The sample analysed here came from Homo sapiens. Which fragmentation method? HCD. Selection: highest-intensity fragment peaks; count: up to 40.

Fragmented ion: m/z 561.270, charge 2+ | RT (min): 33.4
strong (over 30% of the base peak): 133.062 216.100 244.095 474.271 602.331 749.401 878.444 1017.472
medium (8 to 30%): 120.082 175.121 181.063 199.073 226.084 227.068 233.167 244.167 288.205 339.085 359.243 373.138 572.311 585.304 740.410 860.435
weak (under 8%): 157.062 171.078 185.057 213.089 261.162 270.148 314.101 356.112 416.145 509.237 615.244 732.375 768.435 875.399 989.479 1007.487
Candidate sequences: {"NEEFQDAIR": "99%"}
Modified residues: none
Elemental formula: C47H72N14O18
Theoretical neutral mass: 1120.5149 Da
Explained intensity: 71%
Cleavages seen: 8 of 8
Protein's organism: Homo sapiens
Residues the ladder does not order: none
Peak labels:
120.082,Imm-F
175.121,y(1)
216.100,a(2)
226.084,b(2)-H2O
227.068,b(2)-NH3
244.095,b(2)
288.205,y(2)
356.112,b(3)-NH3
359.243,y(3)
373.138,b(3)
474.271,y(4)
585.304,y(5)-NH3
602.331,y(5)
732.375,y(6)-NH3
749.401,y(6)
860.435,y(7)-H2O
878.444,y(7)
989.479,y(8)-H2O
1007.487,y(8)